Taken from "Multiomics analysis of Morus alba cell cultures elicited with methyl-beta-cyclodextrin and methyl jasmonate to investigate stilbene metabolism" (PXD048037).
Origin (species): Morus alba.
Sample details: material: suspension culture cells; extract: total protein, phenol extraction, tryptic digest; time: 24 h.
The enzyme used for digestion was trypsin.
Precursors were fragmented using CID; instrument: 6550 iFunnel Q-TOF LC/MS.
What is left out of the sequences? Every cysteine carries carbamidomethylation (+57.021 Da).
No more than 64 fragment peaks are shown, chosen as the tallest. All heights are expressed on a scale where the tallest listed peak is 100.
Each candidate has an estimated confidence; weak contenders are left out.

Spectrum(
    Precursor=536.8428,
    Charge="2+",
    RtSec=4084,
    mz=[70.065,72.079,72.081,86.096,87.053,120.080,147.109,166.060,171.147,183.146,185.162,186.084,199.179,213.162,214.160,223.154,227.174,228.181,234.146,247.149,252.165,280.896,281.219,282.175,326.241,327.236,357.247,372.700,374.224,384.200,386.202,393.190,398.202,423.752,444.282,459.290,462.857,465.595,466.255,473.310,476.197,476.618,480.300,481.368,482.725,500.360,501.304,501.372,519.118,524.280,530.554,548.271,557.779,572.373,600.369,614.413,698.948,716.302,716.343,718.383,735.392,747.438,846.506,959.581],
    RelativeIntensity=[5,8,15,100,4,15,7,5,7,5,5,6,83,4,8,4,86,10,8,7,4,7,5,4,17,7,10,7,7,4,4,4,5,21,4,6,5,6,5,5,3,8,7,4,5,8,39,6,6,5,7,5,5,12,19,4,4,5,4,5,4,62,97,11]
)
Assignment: IIVFVGSPIK (prob. 0.99)
Mods: none | Chemical formula: C53H89N11O12 | Explained intensity: 71% | Cleavages seen: 7 of 9 | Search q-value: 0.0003 | Residues whose order the peaks leave open: P8-K10
Peak assignments: imm P at 70.065, imm V at 72.081, imm L/I at 86.096, imm F at 120.080, a2 at 199.179, b2 at 227.174, b3 at 326.241, y3 at 357.247, y7^2+ at 374.224, y8^2+ at 423.752, y4 at 444.282, b4 at 473.310, y9^2+ at 480.300, y5 at 501.304, b5 at 572.373, y6 at 600.369, y7 at 747.438, y8 at 846.506, y9 at 959.581